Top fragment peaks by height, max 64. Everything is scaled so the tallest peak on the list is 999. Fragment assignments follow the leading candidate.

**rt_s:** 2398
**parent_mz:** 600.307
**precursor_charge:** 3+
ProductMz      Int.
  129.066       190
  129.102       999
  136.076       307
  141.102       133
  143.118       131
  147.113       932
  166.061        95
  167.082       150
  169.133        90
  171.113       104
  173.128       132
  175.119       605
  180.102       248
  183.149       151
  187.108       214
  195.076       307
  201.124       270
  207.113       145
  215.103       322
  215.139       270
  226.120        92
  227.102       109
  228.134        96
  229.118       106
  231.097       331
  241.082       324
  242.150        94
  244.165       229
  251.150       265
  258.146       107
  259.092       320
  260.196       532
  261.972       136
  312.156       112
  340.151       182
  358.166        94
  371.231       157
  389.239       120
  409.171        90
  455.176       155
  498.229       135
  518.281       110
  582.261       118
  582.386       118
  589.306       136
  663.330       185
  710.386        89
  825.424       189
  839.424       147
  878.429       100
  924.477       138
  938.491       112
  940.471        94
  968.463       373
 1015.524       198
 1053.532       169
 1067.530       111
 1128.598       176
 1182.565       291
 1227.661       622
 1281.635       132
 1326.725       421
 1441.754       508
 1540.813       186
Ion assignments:
y(1) +K: 147.113
y(2) +I: 260.196
y(3) +E: 389.239
y(4) +E: 518.281
y(10): 1227.661
y(11) +V: 1326.725
y(12) +D: 1441.754
y(13) +V: 1540.813
b(2) +EE: 259.092
b(10): 1182.565
b(11) +V: 1281.635
y(1)-H2O: 129.102
y(3)-H2O: 371.231
b(2)-H2O: 241.082
b(3)-H2O: 340.151
b(4)-H2O: 455.176
a(2): 231.097
int DVP: 312.156
int PRED: 498.229
int PREDLV: 710.386
Leading candidate: EEVDVPREDLVEEIK
How sure: secure
Elemental formula: C77H127N19O30 | Cleavages seen: 9 of 14 | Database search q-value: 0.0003 | Stretches of unproven order: P6-L10

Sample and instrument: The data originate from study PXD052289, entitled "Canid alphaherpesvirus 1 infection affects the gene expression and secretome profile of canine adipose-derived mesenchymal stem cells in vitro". Species: Canis lupus familiaris. Recorded for this sample: material: secretome (conditioned medium) of adipose-derived mesenchymal stem cells; medium: DMEM low glucose. Proteolysis was carried out with trypsin. Instrument = Q Exactive Plus.